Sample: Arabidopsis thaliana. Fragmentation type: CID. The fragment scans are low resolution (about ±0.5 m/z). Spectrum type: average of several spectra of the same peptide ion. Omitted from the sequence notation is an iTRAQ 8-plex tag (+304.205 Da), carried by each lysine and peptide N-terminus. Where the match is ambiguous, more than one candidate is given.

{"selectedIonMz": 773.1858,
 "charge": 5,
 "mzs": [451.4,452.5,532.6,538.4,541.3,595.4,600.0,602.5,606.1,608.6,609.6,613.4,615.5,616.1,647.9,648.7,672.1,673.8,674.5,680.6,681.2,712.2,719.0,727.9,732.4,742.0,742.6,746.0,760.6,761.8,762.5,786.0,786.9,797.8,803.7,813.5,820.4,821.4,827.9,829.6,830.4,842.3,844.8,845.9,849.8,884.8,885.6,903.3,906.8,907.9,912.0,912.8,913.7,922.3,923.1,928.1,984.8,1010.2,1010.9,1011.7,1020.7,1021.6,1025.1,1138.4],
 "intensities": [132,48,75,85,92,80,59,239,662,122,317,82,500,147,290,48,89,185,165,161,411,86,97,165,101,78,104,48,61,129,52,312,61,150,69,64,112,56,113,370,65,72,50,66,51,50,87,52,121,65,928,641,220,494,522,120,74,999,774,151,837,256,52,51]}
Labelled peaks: y1 at 451.4, y2 at 538.4, y7 2+ at 541.3, y8 2+ at 606.1, y10 2+ at 727.9, y14 2+ at 912.0, y16 2+ at 1010.2, b8 2+ at 613.4, b11 2+ at 786.0, b12 2+ at 829.6, b13 2+ at 922.3, b15 2+ at 1020.7, y1 13C at 452.5
Best match: LMDYGFHGPTM(ox)SWPVPGTLMIEPTESESK
Estimated confidence: uncertain
Not ruled out: LM(ox)DYGFHGPTMSWPVPGTLMIEPTESESK [outside chance]; LMDYGFHGPTMSW(ox)PVPGTLMIEPTESESK [outside chance]